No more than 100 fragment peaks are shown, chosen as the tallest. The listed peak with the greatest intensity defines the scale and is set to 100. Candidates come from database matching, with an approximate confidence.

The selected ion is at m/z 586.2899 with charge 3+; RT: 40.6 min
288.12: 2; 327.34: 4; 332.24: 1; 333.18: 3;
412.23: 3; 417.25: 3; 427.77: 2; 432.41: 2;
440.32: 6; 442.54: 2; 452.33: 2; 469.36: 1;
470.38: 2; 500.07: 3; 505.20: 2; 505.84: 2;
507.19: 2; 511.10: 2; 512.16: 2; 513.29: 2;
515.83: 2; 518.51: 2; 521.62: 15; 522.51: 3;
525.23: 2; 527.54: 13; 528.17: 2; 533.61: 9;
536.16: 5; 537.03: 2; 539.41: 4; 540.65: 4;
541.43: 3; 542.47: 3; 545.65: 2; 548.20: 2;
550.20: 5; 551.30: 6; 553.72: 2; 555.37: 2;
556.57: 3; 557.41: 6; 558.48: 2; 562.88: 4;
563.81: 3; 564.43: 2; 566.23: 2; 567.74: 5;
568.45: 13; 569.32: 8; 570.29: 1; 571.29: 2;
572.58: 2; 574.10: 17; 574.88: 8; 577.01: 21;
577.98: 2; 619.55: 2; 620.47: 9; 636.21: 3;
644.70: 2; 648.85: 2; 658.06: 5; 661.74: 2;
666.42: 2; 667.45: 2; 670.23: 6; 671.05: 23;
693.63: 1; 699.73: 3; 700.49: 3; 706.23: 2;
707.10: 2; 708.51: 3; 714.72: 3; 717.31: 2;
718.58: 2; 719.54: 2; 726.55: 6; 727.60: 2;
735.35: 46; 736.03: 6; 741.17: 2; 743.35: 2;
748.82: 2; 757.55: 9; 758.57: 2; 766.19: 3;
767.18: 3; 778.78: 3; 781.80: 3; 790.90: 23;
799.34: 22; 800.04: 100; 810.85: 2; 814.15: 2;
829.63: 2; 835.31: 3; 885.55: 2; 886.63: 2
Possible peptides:
- SAEETDNGVK(+8.01)VTYEAK(+8.01)	high
Elemental formula: C61[13C]12H117N15[15N]4O30
Mass error: -1.1 ppm
Share of listed intensity explained: 39%
Backbone bonds with an ion: 3 of 15
Peak assignments: y14(2+) 800.04; y13(2+) 735.35; y14-H2O(2+) 790.90; y12(2+) 671.05; b14-H2O(2+) 757.55; y14(3+) 533.61; b12(2+) or y11(2+) 620.47; b4 417.25

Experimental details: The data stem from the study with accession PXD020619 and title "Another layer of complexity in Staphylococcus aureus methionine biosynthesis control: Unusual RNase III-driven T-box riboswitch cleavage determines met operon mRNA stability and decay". The sample is from Staphylococcus aureus subsp. aureus str. Newman. The digestion used trypsin. The peptide ions were fragmented by CID. The fragment scans are low resolution (about ±0.5 m/z).